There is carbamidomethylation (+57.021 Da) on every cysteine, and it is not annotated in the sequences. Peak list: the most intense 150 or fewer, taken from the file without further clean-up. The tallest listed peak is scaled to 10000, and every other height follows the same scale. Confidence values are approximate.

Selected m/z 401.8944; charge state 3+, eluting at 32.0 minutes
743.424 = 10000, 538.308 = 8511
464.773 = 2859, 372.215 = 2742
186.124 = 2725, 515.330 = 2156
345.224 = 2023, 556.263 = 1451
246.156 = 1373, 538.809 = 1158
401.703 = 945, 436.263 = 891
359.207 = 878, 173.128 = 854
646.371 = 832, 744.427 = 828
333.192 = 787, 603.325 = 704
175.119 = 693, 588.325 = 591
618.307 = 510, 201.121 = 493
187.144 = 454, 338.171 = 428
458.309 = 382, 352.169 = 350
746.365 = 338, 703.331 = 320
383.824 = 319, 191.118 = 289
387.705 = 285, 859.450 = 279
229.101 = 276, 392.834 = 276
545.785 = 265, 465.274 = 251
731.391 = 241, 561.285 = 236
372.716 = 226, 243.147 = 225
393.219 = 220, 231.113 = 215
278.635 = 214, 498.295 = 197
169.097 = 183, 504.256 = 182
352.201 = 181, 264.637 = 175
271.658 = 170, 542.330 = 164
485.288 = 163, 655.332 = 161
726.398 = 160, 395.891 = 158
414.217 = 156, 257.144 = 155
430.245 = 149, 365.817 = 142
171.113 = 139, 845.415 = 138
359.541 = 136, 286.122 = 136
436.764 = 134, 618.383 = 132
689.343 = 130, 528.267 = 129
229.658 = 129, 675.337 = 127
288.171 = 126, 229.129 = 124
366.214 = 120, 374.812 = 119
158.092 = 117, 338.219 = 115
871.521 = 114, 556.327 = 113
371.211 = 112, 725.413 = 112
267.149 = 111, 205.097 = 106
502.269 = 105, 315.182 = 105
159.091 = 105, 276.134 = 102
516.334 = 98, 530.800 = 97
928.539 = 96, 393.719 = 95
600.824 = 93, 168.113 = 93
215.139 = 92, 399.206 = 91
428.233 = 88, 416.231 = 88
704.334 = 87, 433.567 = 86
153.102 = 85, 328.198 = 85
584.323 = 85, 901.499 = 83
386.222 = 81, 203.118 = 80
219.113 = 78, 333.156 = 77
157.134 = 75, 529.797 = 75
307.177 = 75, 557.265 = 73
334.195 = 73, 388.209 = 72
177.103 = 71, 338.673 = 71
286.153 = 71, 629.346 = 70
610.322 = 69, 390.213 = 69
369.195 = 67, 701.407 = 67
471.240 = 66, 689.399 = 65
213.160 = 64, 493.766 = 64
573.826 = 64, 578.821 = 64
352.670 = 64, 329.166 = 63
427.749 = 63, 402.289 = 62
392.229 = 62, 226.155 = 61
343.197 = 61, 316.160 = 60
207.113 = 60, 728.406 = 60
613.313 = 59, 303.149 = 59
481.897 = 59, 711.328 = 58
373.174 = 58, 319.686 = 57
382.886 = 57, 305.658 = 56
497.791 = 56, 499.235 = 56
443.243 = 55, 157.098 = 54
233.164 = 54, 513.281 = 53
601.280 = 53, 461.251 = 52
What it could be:
#1 GAFGKPMGLVAR - secure, 99%
Modified residues: none
Molecular formula: C54H90N16O13S
Theoretical neutral mass: 1202.6594 Da
Precursor mass error: +1.6 ppm
Intensity explained: 72%
Cleavages seen: 11 of 11
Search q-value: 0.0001
Source protein: Ribosomal protein RPL10 (RPL10, A0A125YSQ4)
Protein positions: 117-128
Organism: Toxoplasma gondii
Measured neutral mass: 1202.661 Da
Explained peaks:
743.424: y7
538.308: y10^2
464.773: y9^2
372.215: y7^2
186.124: internal GK
515.330: y5
345.224: y3
246.156: y2
538.809: y10^2 iso1
436.263: y8^2
359.207: y10^3
646.371: y6
744.427: y7 iso1
333.192: internal FGK
175.119: y1
458.309: y4
746.365: b8
191.118: internal AF-CO
859.450: b9
229.101: internal PM
465.274: y9^2 iso1
372.716: y7^2 iso1
726.398: y7-NH3
395.891: p-H2O^3
414.217: internal GKPM
430.245: internal FGKP
171.113: internal GL
359.541: y10^3 iso1
286.122: internal PMG
436.764: y8^2 iso1
689.343: b7
229.658: y4^2
229.129: y2-NH3
158.092: y1-NH3
871.521: y8
205.097: internal FG
276.134: b3
516.334: y5 iso1
928.539: y9
399.206: internal PMGL
328.198: y3-NH3
219.113: internal AF
333.156: b4
529.797: y10-NH3^2
334.195: internal FGK iso1
177.103: internal FG-CO
629.346: y6-NH3
213.160: internal LV
573.826: y11^2
427.749: y8-NH3^2
226.155: internal KP
382.886: y11^3
443.243: b5-H2O
461.251: b5

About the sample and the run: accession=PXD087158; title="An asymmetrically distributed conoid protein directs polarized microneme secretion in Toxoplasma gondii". The specimen is from Toxoplasma gondii ME49. Sample conditions: extract: streptavidin enrichment of biotinylated proteins, in-gel tryptic digest. Proteins were digested with trypsin.